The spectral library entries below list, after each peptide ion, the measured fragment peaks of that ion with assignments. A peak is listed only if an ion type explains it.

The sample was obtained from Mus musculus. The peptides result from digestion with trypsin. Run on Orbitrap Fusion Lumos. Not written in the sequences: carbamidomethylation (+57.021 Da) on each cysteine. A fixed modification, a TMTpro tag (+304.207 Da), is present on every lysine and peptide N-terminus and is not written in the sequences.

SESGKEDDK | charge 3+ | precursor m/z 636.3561
    305.215|0.738 whole tag
    364.251|0.118 a1
    392.247|0.261 b1
    451.320|1.000 y1
    493.295|0.124 a2
    521.290|0.365 b2
    566.348|0.399 y2
    580.327|0.069 a3
    608.322|0.148 b3
    665.345|0.084 b4
    671.362|0.146 b7++
    681.372|0.417 y3
    728.875|0.120 b8++
    810.418|0.178 y4
    1907.061|0.288 prec
P(correct): 0.99

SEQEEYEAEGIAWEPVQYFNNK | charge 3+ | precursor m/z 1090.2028
    120.080|0.080 imm. F
    136.075|0.301 imm. Y
    159.091|0.118 imm. W
    169.133|0.099 int. PV-CO
    173.092|0.028 int. EA-CO
    183.076|0.038 int. EA-H2O
    187.071|0.054 int. EG
    197.128|0.082 int. PV
    201.087|0.077 int. EA
    241.082|0.029 int. EE-H2O
    258.108|0.083 int. EQ
    258.123|0.050 int. AW
    259.092|0.052 int. EE
    275.102|0.026 int. EY-H2O
    293.113|0.148 int. EY
    305.214|0.187 whole tag
    325.187|0.152 int. PVQ
    392.246|0.084 b1
    451.320|0.292 y1
    521.289|0.159 b2
    565.362|0.132 y2
    649.347|0.220 b3
    662.379|0.026 y3-NH3
    679.405|0.163 y3
    778.389|0.259 b4
    809.446|0.030 y4-NH3
    826.474|0.214 y4
    879.438|0.046 a5
    889.421|0.067 b5-H2O
    907.432|1.000 b5
    989.536|0.131 y5
    1042.500|0.053 a6
    1052.482|0.029 b6-H2O
    1070.495|0.465 b6
    1100.568|0.035 y6-NH3
    1117.596|0.067 y6
    1171.541|0.035 a7
    1199.537|0.493 b7
    1270.575|0.145 b8
    1313.714|0.175 y8
    1399.612|0.091 b9
    1456.636|0.213 b10
    1569.715|0.044 b11
    1640.746|0.030 b12
P(correct): 0.99

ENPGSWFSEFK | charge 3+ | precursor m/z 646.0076
    120.081|0.224 imm. F
    159.092|1.000 imm. W
    189.087|0.041 int. SE-CO
    217.082|0.059 int. SE
    246.124|0.146 int. SW-CO
    274.118|0.117 int. SW
    305.214|0.138 whole tag
    434.257|0.122 b1
    451.320|0.709 y1
    520.305|0.038 a2
    548.300|0.450 b2
    598.388|0.326 y2
    702.374|0.223 b4
    709.421|0.036 y3-H2O
    727.431|0.093 y3
    761.411|0.093 a5
    771.395|0.363 b5-H2O
    789.406|0.402 b5
    814.463|0.246 y4
    947.490|0.054 a6
    957.475|0.102 b6-H2O
    961.530|0.055 y5
    975.484|0.079 b6
P(correct): 0.99